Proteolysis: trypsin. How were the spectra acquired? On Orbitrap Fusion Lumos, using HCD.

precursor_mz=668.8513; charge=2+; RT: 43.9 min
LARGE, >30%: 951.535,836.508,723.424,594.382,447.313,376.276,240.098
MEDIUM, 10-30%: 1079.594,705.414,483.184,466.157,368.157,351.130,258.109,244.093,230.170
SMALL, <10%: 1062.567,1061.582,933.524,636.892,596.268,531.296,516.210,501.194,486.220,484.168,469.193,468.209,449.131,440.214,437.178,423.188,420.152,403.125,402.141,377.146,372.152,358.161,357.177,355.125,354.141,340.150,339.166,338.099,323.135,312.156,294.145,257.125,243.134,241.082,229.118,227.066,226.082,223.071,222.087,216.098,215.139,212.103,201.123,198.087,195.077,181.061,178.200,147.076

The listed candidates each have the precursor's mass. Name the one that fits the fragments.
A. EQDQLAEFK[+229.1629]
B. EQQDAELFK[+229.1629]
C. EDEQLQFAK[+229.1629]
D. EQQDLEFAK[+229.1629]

Select D (EQQDLEFAK[+229.1629]). How many b and y ions match? 6 for A, 6 for B, 3 for C and 9 for D.

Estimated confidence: very high
Assignments: 201.12 [internal DL-CO], 215.14 [internal LE-CO], 216.10 [internal QD-CO], 229.12 [internal DL], 230.17 [whole tag], 240.10 [b2-H2O], 241.08 [b2-NH3], 243.13 [internal LE], 244.09 [internal QD], 257.13 [internal QQ], 258.11 [b2], 340.15 [internal DLE-H2O], 357.18 [internal QDL], 358.16 [internal DLE], 368.16 [b3-H2O], 372.15 [internal QQD], 376.28 [y1], 447.31 [y2], 483.18 [b4-H2O], 484.17 [b4-NH3], 486.22 [internal QDLE], 501.19 [b4], 531.30 [y7-H2O²⁺], 594.38 [y3], 596.27 [b5-H2O], 705.41 [y4-H2O], 723.42 [y4], 836.51 [y5], 933.52 [y6-H2O], 951.54 [y6], 1061.58 [y7-H2O], 1062.57 [y7-NH3], 1079.59 [y7]